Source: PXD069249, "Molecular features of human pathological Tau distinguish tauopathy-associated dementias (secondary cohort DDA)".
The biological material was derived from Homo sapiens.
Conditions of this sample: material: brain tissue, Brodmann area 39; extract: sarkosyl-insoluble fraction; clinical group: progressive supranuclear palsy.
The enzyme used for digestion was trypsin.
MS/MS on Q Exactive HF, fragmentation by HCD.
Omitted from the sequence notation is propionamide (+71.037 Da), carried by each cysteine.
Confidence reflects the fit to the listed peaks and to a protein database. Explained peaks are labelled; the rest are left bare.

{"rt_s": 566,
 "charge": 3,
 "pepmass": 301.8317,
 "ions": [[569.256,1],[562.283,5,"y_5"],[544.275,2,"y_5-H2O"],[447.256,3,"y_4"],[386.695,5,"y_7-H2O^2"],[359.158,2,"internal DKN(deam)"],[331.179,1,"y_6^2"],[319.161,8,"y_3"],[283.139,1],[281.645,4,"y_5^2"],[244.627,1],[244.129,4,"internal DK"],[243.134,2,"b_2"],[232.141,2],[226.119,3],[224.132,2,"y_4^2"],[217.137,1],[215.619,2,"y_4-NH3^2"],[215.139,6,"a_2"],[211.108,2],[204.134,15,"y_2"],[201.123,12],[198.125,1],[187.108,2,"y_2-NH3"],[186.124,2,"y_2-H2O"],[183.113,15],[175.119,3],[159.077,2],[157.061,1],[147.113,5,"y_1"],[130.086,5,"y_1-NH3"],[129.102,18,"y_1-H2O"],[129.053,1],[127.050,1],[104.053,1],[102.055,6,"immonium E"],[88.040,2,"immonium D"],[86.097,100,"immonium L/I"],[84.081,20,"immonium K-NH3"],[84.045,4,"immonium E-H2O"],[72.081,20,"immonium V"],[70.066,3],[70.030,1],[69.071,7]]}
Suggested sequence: IEVDKN(deam)GK (high)
Error: +2.6 ppm
Share of listed intensity explained: 80%
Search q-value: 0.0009
Taxon: Homo sapiens
Measured neutral mass: 902.473 Da